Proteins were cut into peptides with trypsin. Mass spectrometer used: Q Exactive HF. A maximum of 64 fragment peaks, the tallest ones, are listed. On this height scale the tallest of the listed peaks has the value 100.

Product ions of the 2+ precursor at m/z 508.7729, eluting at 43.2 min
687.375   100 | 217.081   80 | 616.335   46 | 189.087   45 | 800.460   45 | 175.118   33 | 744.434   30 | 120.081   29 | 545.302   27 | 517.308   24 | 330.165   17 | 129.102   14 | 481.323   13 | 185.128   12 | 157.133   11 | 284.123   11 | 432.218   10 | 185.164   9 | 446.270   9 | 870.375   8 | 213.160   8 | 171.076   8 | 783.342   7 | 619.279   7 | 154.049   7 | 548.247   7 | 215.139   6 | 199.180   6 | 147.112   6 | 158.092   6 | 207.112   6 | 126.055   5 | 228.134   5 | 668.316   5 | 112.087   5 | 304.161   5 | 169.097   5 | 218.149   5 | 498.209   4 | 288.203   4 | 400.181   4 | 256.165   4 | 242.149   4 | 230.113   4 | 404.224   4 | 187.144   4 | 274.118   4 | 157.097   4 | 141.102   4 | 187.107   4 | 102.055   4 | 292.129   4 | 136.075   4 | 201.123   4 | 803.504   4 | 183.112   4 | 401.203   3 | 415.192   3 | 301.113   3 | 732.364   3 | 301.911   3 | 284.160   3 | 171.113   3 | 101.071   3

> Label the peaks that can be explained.
175.12 = y1, 304.16 = y2, 432.22 = y3, 545.30 = y4, 616.34 = y5, 687.38 = y6, 800.46 = y7, 217.08 = b2, 330.17 = b3, 401.20 = b4, 158.09 = y1-NH3, 415.19 = y3-NH3, 189.09 = a2, 157.13 = int. IA-CO, 185.13 = int. IA, 242.15 = int. LQ, 256.17 = int. IAA, 101.07 = Q immonium, 102.06 = E immonium, 112.09 = R-NH3 immonium

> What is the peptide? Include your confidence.
SEIAALQER
Conf.: confident

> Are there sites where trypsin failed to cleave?
No, none.

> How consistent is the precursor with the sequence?
The mass error is +1.4 ppm, as the calculated m/z is 508.7722.

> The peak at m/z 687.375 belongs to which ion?
The peak at m/z 687.375 comes from y6, that is, the last 6 residues (AALQER), charge 1+.

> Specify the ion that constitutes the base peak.
The signal at m/z 687.375 corresponds to y6, namely the last 6 residues (AALQER), charge 1+.